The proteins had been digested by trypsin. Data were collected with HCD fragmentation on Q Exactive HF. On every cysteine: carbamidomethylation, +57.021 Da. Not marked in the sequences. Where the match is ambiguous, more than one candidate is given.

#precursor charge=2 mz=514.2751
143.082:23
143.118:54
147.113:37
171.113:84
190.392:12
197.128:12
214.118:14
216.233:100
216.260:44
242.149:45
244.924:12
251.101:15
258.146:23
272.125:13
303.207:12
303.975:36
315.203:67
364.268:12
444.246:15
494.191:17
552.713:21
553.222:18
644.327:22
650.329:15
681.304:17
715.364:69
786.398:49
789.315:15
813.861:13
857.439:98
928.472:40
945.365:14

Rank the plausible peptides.
- VAAAAEAEPAK, probability 99%

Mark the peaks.
| m/z | ion |
|---|---|
| 857.439 | y9 |
| 171.113 | b2 |
| 715.364 | y7 |
| 315.203 | y3 |
| 143.118 | a2 |
| 786.398 | y8 |
| 242.149 | b3 |
| 928.472 | y10 |
| 147.113 | y1 |
| 258.146 | y5(2+) |
| 143.082 | int(AA) |
| 644.327 | y6 |
| 444.246 | y4 |
| 214.118 | int(AAA) |
| 272.125 | int(AAE) |

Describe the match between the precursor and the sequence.
The theoretical value, m/z 514.2746, yields a relative error of +1.0 ppm.